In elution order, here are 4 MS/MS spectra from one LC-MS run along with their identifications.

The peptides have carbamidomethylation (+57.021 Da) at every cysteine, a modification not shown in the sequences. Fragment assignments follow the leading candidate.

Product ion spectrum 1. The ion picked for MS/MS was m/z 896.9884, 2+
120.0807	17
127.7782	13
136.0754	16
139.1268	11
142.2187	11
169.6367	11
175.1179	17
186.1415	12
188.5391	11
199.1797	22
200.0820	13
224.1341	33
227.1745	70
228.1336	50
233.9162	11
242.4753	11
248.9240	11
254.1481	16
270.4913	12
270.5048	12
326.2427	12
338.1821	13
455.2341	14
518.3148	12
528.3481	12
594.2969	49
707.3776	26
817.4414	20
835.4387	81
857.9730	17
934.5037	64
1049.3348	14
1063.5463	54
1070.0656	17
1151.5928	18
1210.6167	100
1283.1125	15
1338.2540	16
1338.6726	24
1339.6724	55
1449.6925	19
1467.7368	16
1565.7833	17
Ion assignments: 1210.62 = y9, 835.44 = y6, 227.17 = b2, 934.50 = y7, 1339.67 = y10 M+1, 1063.55 = y8, 228.13 = VQ internal, 594.30 = y4, 707.38 = y5, 1338.67 = y10, 199.18 = a2, 1449.69 = y11-NH3, 120.08 = F immonium, 175.12 = y1, 136.08 = Y immonium, 338.18 = y2, 326.24 = b3
Putative IDs:
* ILVQQFEVQLQQYR picked at isotope +1	0.90
Formula: C82H130N22O23; Theoretical neutral mass: 1790.9679 Da; Taxon: Homo sapiens; Order not shown by the fragments: none

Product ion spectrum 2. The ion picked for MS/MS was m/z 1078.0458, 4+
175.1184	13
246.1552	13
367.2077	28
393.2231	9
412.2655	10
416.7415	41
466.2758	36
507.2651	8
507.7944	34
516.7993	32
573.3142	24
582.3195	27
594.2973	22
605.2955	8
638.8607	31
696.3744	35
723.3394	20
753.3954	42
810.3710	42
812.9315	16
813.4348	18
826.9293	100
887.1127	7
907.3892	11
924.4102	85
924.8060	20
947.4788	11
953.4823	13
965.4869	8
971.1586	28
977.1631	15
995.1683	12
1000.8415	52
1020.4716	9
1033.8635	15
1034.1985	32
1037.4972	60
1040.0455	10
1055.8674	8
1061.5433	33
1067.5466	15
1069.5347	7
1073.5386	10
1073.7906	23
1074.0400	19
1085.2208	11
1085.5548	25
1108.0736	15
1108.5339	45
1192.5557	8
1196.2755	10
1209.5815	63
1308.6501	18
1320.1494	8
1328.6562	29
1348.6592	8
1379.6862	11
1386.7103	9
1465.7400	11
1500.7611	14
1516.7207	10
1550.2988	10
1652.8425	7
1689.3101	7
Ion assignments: 826.93 = b15++, 924.41 = y8, 1209.58 = y11, 1037.50 = y9, 1000.84 = b28+++, 1108.53 = y10, 810.37 = y7, 753.40 = b14++, 416.74 = b8++, 466.28 = b9++, 696.37 = b13++, 507.79 = b10-H2O++, 516.80 = b10++, 1034.20 = b29+++ M+1, 638.86 = b12++, 1328.66 = y25++, 367.21 = b7++, 582.32 = b11++, 573.31 = b11-H2O++, 1073.79 = p-NH3++++ M+1, 594.30 = y5, 723.34 = y6, 1074.04 = p-NH3++++ M+2, 1308.65 = y12, 1033.86 = b29+++, 1108.07 = b20++, 977.16 = b27+++, 1067.55 = b30+++, 1500.76 = b28++, 953.48 = b26+++, 175.12 = y1, 246.16 = y2, 907.39 = y8-NH3, 1379.69 = y13, 1550.30 = b29++, 1516.72 = y28++, 1073.54 = p-NH3++++, 412.27 = b4, 1020.47 = y9-NH3, 393.22 = y3, 605.30 = y11++, 507.27 = y4, 1320.15 = y25-NH3++, 1192.56 = y11-NH3, 1689.31 = y31++, 1652.84 = b15
Putative IDs:
* RAALPSHVVTMLDNFPTNLHPMSQLSAAVTALNSESNFAR picked at isotope +1	0.90
Formula: C187H299N55O58S2; Theoretical neutral mass: 4307.1579 Da; Taxon: Homo sapiens; Order not shown by the fragments: R1-L4, P5-H7, P16-H20, P21-S26

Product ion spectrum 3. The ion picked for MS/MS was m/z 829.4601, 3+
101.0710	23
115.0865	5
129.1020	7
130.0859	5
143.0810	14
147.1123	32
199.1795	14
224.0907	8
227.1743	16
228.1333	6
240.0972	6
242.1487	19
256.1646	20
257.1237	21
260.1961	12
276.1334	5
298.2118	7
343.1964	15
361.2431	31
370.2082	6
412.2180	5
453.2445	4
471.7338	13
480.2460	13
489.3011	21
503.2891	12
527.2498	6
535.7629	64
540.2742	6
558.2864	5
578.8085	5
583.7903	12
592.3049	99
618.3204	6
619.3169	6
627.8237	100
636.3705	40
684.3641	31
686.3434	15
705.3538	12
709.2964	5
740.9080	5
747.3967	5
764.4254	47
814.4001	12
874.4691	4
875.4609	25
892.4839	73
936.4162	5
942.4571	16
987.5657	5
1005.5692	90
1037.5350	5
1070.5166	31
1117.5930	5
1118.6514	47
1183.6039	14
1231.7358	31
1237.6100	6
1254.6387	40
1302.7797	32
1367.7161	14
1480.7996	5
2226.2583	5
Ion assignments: 1005.57 = y8, 892.48 = y7, 1118.65 = y9, 764.43 = y6, 636.37 = y5, 1254.64 = b12, 1302.78 = y11, 147.11 = y1, 1070.52 = b10, 1231.74 = y10, 361.24 = y3, 875.46 = y7-NH3, 101.07 = Q immonium, 257.12 = QQ internal, 489.30 = y4, 256.16 = b3, 242.15 = QL internal, 942.46 = b9, 227.17 = LL internal, 343.20 = b4, 686.34 = b7, 1367.72 = b13, 143.08 = b2, 199.18 = LL-CO internal, 1183.60 = b11, 814.40 = b8, 260.20 = y2, 503.29 = y8++, 129.10 = y1-H2O, 298.21 = LAL internal, 1237.61 = b12-NH3, 370.21 = QQL internal, 540.27 = b6-H2O, 276.13 = QF internal, 558.29 = b6, 115.09 = a2, 130.09 = y1-NH3, 747.40 = y6-NH3, 1480.80 = b14, 412.22 = b5-H2O, 987.57 = y8-H2O, 874.47 = y7-H2O
Putative IDs:
* AALSSQQQQQLALLLQQFQTLK picked at isotope +1	0.90
Formula: C110H185N31O34; Theoretical neutral mass: 2484.3700 Da; Taxon: Homo sapiens; Order not shown by the fragments: S5-Q6

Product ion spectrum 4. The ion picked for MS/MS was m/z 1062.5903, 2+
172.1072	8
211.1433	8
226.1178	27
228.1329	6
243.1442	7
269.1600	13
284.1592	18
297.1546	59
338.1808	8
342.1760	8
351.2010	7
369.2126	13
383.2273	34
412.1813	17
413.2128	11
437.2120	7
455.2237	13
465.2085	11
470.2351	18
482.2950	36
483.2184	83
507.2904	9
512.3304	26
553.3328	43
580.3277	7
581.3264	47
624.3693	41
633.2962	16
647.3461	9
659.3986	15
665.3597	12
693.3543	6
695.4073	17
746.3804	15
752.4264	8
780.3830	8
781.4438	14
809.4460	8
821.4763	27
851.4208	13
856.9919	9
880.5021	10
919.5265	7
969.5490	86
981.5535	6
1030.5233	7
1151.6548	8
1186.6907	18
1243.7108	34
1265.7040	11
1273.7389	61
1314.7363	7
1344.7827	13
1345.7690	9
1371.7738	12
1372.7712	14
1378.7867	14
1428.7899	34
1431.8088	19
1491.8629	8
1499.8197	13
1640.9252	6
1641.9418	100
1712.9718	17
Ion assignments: 1243.71 = y12, 1428.79 = y15, 1186.69 = y11, 1372.77 = y14 M+1, 1499.82 = y16, 1371.77 = y14, 338.18 = y2, 1314.74 = y13, 919.53 = y8
Putative IDs:
* (carb)-AAVVVAAAGGAGPAVLQVAGLYR	0.90
Formula: C95H158N28O27; Theoretical neutral mass: 2123.1851 Da; Taxon: Homo sapiens; Order not shown by the fragments: A1-A7, P13-V15, L16-L21, Y22-R23

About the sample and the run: Species sampled: Homo sapiens. Sample conditions: material: cells; strain: 143B.TK- and its rho0 derivative (mixed); method: SILAC labelling, Q Exactive; silac mix: rho0 cells versus parental 143B.TK- cells; fraction: pH 11. Proteolysis: trypsin. Note that fragmentation was by HCD.